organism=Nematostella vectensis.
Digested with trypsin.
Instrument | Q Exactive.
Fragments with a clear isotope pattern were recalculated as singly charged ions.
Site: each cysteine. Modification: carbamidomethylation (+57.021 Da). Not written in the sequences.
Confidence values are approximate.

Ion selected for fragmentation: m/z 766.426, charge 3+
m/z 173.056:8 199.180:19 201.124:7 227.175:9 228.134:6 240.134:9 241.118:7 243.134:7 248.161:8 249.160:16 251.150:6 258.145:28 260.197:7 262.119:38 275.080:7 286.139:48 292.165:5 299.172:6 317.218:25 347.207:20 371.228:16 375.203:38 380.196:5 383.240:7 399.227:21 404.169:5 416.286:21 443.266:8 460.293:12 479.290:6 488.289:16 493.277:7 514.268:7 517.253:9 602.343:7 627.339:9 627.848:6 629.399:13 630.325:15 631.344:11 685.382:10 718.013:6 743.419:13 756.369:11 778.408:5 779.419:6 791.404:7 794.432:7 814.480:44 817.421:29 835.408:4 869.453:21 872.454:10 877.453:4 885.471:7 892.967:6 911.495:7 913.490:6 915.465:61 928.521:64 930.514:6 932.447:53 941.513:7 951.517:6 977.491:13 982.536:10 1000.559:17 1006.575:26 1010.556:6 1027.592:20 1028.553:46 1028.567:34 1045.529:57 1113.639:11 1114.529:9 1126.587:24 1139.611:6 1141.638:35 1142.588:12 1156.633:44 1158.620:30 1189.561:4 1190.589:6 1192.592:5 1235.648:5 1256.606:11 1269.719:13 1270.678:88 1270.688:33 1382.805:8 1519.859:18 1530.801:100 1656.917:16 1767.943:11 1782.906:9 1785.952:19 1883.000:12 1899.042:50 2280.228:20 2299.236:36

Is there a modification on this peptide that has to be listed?
Yes, record deamidation on N1.

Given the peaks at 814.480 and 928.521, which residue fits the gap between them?
Delta = 114.041; match: asparagine (N) (residue mass 114.043).

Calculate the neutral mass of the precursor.
2296.256 Da, i.e. (m/z − 1.00728) × 3.

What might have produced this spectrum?
N[+0.9840]GLLIEHHLIEVNGQNVVGLK
Est. probability: 0.95

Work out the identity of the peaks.
b11 (1270.678), y9 (928.521), b8 (915.465), y17 (1899.042), b3 (286.139), b9 (1028.553), y8 (814.480), y11 (1156.633), b10 (1141.638), a3 (258.145), y18++ (1006.575), y3 (317.218), b4 (399.227), y4 (416.286), y10 (1027.592), internal LL-CO (199.180), y16 (1785.952), y14 (1519.859), a9 (1000.559), a4 (371.228), y15 (1656.917), y12 (1269.719), y6 (629.399), y16-H2O (1767.943), a10 (1113.639), b12++ (685.382), b16 (1782.906), internal IEHH (517.253), internal LL (227.175), y13 (1382.805), b2 (173.056), internal LIEH (493.277), y9-NH3 (911.495), y2 (260.197), internal IE (243.134), internal HL (251.150), y11-NH3 (1139.611), b7 (778.408), internal IEH (380.196), internal EHH (404.169)